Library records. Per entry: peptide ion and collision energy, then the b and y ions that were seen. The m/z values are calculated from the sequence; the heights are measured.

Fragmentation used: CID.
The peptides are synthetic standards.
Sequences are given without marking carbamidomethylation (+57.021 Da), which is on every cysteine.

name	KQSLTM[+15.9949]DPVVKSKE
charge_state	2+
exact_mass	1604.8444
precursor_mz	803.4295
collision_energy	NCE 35
257.16 | 2 b2
276.16 | 2 y2
344.19 | 2 b3
363.19 | 13 y3
457.28 | 3 b4
459.22 | 1 b8++
491.28 | 12 y4
508.76 | 1 b9++
558.29 | 4 b10++
558.32 | 4 b5
575.29 | 5 y10++
590.35 | 14 y5
631.84 | 3 y11++
665.86 | 17 b12++
675.35 | 4 y12++
689.42 | 5 y6
705.36 | 6 b6
729.90 | 66 b13++
739.38 | 29 y13++
786.47 | 100 y7
820.39 | 56 b7
901.50 | 4 y8
1016.51 | 11 b9
1048.53 | 3 y9
1115.58 | 26 b10
1149.58 | 5 y10
1243.67 | 13 b11
1262.67 | 2 y11
1330.70 | 3 b12
1349.70 | 9 y12
1477.76 | 1 y13

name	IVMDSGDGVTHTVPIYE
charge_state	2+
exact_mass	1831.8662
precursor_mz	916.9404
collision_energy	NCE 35
311.12 | 15 y2
344.20 | 1 b3
424.21 | 1 y3
459.23 | 1 b4
480.25 | 1 y8++
521.26 | 67 y4
529.78 | 1 y9++
546.26 | 1 b5
558.29 | 1 y10++
603.28 | 1 b6
607.28 | 1 b12++
620.33 | 2 y5
644.31 | 1 y12++
656.81 | 2 b13++
687.83 | 2 y13++
705.34 | 4 b14++
718.31 | 3 b7
721.38 | 2 y6
745.34 | 2 y14++
761.88 | 9 b15++
775.33 | 1 b8
810.86 | 3 y15++
843.41 | 31 b16++
858.44 | 5 y7
860.40 | 3 y16++
874.40 | 6 b9
959.48 | 6 y8
975.45 | 1 b10
1058.55 | 1 y9
1112.50 | 2 b11
1115.57 | 3 y10
1213.55 | 2 b12
1230.60 | 1 y11
1287.62 | 2 y12
1312.62 | 100 b13
1374.65 | 2 y13
1409.67 | 1 b14
1489.68 | 2 y14
1522.76 | 13 b15
1620.72 | 1 y15
1719.79 | 1 y16

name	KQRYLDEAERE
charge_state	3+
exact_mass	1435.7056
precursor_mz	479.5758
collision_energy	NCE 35
148.06 | 2 y1
207.13 | 1 b3++
217.11 | 1 y3++
252.62 | 1 y4++
257.16 | 1 b2
288.67 | 1 b4++
304.16 | 4 y2
317.15 | 1 y5++
345.21 | 6 b5++
374.66 | 1 y6++
402.72 | 30 b6++
413.26 | 1 b3
431.20 | 29 y7++
433.20 | 8 y3
502.76 | 2 b8++
504.24 | 18 y4
512.73 | 1 y8++
567.28 | 2 b9++
576.33 | 1 b4
590.78 | 12 y9++
633.28 | 32 y5
645.33 | 13 b10++
654.81 | 100 y10++
689.41 | 1 b5
748.31 | 12 y6
804.44 | 1 b6
861.39 | 1 y7
933.48 | 1 b7
1004.52 | 1 b8
1024.46 | 1 y8

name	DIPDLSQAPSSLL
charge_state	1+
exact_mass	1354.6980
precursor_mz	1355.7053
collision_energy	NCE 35
419.25 | 1 y4
441.20 | 1 b4
516.30 | 14 y5
554.28 | 1 b5
587.34 | 14 y6
641.31 | 1 b6
715.40 | 5 y7
769.37 | 3 b7
802.43 | 8 y8
840.41 | 65 b8
915.51 | 4 y9
937.46 | 1 b9
1024.49 | 3 b10
1030.54 | 1 y10
1111.53 | 21 b11
1127.59 | 100 y11
1224.61 | 66 b12
1240.68 | 3 y12

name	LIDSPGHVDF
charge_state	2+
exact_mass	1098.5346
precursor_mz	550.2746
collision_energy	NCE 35
166.09 | 4 y1
227.18 | 25 b2
281.11 | 3 y2
336.16 | 1 y6++
342.20 | 13 b3
360.69 | 1 b7++
380.18 | 5 y3
410.22 | 1 b8++
429.23 | 11 b4
437.19 | 3 y8++
467.74 | 23 b9++
493.73 | 3 y9++
517.24 | 2 y4
526.29 | 2 b5
574.26 | 2 y5
583.31 | 1 b6
671.31 | 25 y6
720.37 | 2 b7
758.35 | 22 y7
819.44 | 5 b8
873.37 | 100 y8
934.46 | 12 b9
986.46 | 2 y9

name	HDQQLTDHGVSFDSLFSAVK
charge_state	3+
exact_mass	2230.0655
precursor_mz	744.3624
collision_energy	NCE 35
246.18 | 5 y2
253.09 | 12 b2
255.11 | 2 b4++
276.16 | 4 y5++
311.65 | 3 b5++
317.22 | 1 y3
332.71 | 2 y6++
362.17 | 2 b6++
376.22 | 3 y7++
381.15 | 3 b3
404.25 | 9 y4
419.69 | 2 b7++
433.73 | 1 y8++
488.22 | 36 b8++
509.21 | 6 b4
516.73 | 99 b9++
551.32 | 9 y5
566.26 | 63 b10++
600.32 | 34 y11++
609.78 | 14 b11++
622.29 | 15 b5
628.83 | 13 y12++
664.40 | 12 y6
683.31 | 22 b12++
697.36 | 42 y13++
751.43 | 10 y7
754.87 | 1 y14++
784.34 | 25 b14++
805.40 | 15 y15++
838.37 | 46 b7
840.88 | 20 b15++
861.94 | 9 y16++
866.46 | 24 y8
914.42 | 35 b16++
957.93 | 8 b17++
975.43 | 7 b8
993.45 | 31 b18++
1013.53 | 29 y9
1042.99 | 100 b19++
1100.56 | 82 y10
1131.52 | 4 b10
1199.63 | 10 y11
1256.65 | 33 y12
1393.71 | 4 y13
1609.79 | 1 y15

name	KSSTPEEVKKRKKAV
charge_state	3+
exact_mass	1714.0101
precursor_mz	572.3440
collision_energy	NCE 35
317.22 | 5 y3
404.21 | 1 b4
429.31 | 1 y7++
429.71 | 1 b8++
478.84 | 10 y8++
493.76 | 15 b9++
543.36 | 10 y9++
601.41 | 2 y5
630.31 | 1 b6
635.86 | 3 b11++
656.41 | 12 y11++
706.93 | 3 y12++
750.45 | 16 y13++
759.35 | 1 b7
793.96 | 100 y14++
799.47 | 5 b14++
858.42 | 1 b8
1270.71 | 2 b11

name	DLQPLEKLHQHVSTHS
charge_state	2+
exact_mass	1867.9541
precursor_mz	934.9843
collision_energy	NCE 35
344.16 | 3 y3
357.18 | 6 b3
431.19 | 14 y4
454.23 | 1 b4
469.27 | 1 b8++
523.26 | 1 y9++
530.26 | 7 y5
567.31 | 2 b5
587.31 | 2 y10++
651.83 | 2 y11++
667.32 | 19 y6
670.36 | 2 b11++
696.36 | 10 b6
708.37 | 2 y12++
719.89 | 5 b12++
756.90 | 87 y13++
763.41 | 2 b13++
795.37 | 11 y7
813.93 | 7 b14++
820.93 | 5 y14++
824.45 | 8 b7
877.47 | 58 y15++
882.46 | 100 b15++
932.43 | 1 y8
937.54 | 2 b8
1045.52 | 18 y9
1074.59 | 15 b9
1173.61 | 20 y10
1202.65 | 17 b10
1302.65 | 7 y11
1339.71 | 11 b11
1415.74 | 2 y12
1438.78 | 32 b12
1512.79 | 21 y13
1525.81 | 4 b13
1626.86 | 4 b14
1753.93 | 1 y15
1763.92 | 1 b15

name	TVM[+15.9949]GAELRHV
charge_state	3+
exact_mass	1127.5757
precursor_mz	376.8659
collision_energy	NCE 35
118.09 | 1 y1
128.08 | 1 y2++
201.12 | 14 b2
206.13 | 1 y3++
255.15 | 1 y2
262.67 | 11 y4++
327.19 | 2 y5++
348.16 | 3 b3
362.71 | 6 y6++
391.22 | 10 y7++
405.18 | 1 b4
411.25 | 1 y3
437.73 | 1 b8++
464.74 | 100 y8++
476.22 | 1 b5
506.26 | 2 b9++
514.27 | 10 y9++
524.33 | 1 y4
605.26 | 1 b6
653.37 | 1 y5
718.34 | 1 b7
724.41 | 1 y6
781.43 | 1 y7
874.45 | 1 b8

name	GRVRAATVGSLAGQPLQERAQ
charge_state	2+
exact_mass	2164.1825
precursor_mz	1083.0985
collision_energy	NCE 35
313.20 | 1 b3
374.21 | 11 y3
469.30 | 5 b4
478.28 | 1 b10++
503.26 | 3 y4
540.34 | 1 b5
549.29 | 1 y10++
570.34 | 1 b12++
611.37 | 1 b6
631.32 | 2 y5
649.35 | 1 y12++
662.88 | 1 b14++
711.40 | 1 b15++
712.42 | 1 b7
727.39 | 1 y14++
744.40 | 2 y6
811.49 | 1 b8
813.43 | 1 y16++
831.97 | 3 b17++
841.45 | 20 y7
848.95 | 1 y17++
868.51 | 6 b9
896.49 | 8 b18++
927.00 | 14 y18++
955.54 | 4 b10
969.51 | 4 y8
974.55 | 23 b19++
976.54 | 20 y19++
1010.06 | 100 b20++
1026.53 | 13 y9
1054.59 | 71 y20++
1068.63 | 20 b11
1097.57 | 7 y10
1139.66 | 2 b12
1196.69 | 5 b13
1210.65 | 7 y11
1297.69 | 6 y12
1324.74 | 7 b14
1354.71 | 11 y13
1421.80 | 1 b15
1453.78 | 5 y14
1534.88 | 1 b16
1554.82 | 5 y15
1625.86 | 5 y16
1662.94 | 6 b17
1696.90 | 11 y17
1791.98 | 11 b18
1853.00 | 1 y18
1952.07 | 1 y19

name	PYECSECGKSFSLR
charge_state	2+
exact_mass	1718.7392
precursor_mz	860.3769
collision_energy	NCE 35
261.12 | 8 b2
288.20 | 4 y2
375.24 | 15 y3
390.17 | 23 b3
477.74 | 5 y8++
522.30 | 27 y4
542.27 | 1 y9++
550.20 | 16 b4
556.21 | 1 b9++
585.78 | 7 y10++
609.34 | 100 y5
637.23 | 5 b5
665.80 | 51 y11++
673.26 | 1 b11++
716.78 | 1 b12++
730.32 | 87 y12++
737.43 | 19 y6
766.27 | 16 b6
773.32 | 1 b13++
794.45 | 64 y7
811.85 | 79 y13++
926.30 | 10 b7
954.48 | 93 y8
983.32 | 4 b8
1083.53 | 41 y9
1111.42 | 36 b9
1170.56 | 69 y10
1198.45 | 8 b10
1330.59 | 62 y11
1345.52 | 11 b11
1432.55 | 5 b12
1459.63 | 27 y12
1545.63 | 12 b13
1622.69 | 4 y13

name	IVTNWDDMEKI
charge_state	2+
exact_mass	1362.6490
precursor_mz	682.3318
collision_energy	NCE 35
213.16 | 15 b2
260.20 | 20 y2
314.21 | 7 b3
318.16 | 1 y5++
389.24 | 8 y3
428.25 | 5 b4
468.71 | 1 y7++
520.28 | 12 y4
576.26 | 42 y9++
614.33 | 13 b5
616.78 | 17 b10++
625.79 | 21 y10++
635.31 | 15 y5
729.36 | 8 b6
750.33 | 28 y6
844.38 | 8 b7
936.41 | 23 y7
975.42 | 11 b8
1050.46 | 22 y8
1104.47 | 37 b9
1151.50 | 100 y9
1232.56 | 8 b10
1250.57 | 4 y10

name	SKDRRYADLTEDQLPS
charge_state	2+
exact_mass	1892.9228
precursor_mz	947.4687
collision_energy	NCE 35
316.19 | 1 y3
444.25 | 1 y4
487.26 | 2 b4
496.75 | 10 b8++
553.29 | 3 b9++
559.27 | 3 y5
643.36 | 3 b5
668.34 | 17 b11++
688.31 | 2 y6
704.34 | 2 y12++
725.85 | 100 b12++
782.39 | 76 y13++
789.36 | 4 y7
789.88 | 11 b13++
806.43 | 51 b6
839.91 | 8 y14++
846.42 | 29 b14++
877.46 | 3 b7
894.95 | 5 b15++
902.45 | 7 y8
903.95 | 5 y15++
992.49 | 23 b8
1017.47 | 1 y9
1088.51 | 2 y10
1105.57 | 2 b9
1206.62 | 1 b10
1251.57 | 1 y11
1335.67 | 2 b11
1407.68 | 2 y12
1450.69 | 6 b12
1578.75 | 1 b13